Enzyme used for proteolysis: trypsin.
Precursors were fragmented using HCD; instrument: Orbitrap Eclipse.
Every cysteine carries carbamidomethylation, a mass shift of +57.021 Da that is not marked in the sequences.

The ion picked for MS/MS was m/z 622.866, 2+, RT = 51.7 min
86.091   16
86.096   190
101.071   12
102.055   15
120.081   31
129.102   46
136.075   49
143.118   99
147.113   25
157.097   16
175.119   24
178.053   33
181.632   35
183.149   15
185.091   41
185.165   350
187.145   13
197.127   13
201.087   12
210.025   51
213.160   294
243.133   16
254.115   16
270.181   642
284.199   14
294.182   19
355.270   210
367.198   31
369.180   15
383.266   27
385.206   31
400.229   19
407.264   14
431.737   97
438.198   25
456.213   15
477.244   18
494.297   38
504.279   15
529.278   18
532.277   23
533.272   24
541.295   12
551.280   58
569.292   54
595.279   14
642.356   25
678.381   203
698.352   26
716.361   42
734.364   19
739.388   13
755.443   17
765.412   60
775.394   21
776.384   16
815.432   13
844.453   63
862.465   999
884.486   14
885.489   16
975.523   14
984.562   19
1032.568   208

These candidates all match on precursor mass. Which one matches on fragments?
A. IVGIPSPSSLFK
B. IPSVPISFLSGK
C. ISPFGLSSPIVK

A, that is, IVGIPSPSSLFK. b and y ions matched to peaks: 12 for A, 2 for B and 1 for C.

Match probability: 99%
Matched peaks: 86.096 = imm L/I; 120.081 = imm F; 129.102 = y1-H2O; 147.113 = y1; 157.097 = internal VG; 185.091 = internal PS; 185.165 = a2; 213.160 = b2; 270.181 = b3; 294.182 = y2; 355.270 = a4; 383.266 = b4; 385.206 = internal PSSL; 407.264 = y3; 431.737 = y8++; 494.297 = y4; 532.277 = internal PSSLF; 569.292 = internal PSPSSL; 678.381 = y6; 765.412 = y7; 844.453 = y8-H2O; 862.465 = y8; 1032.568 = y10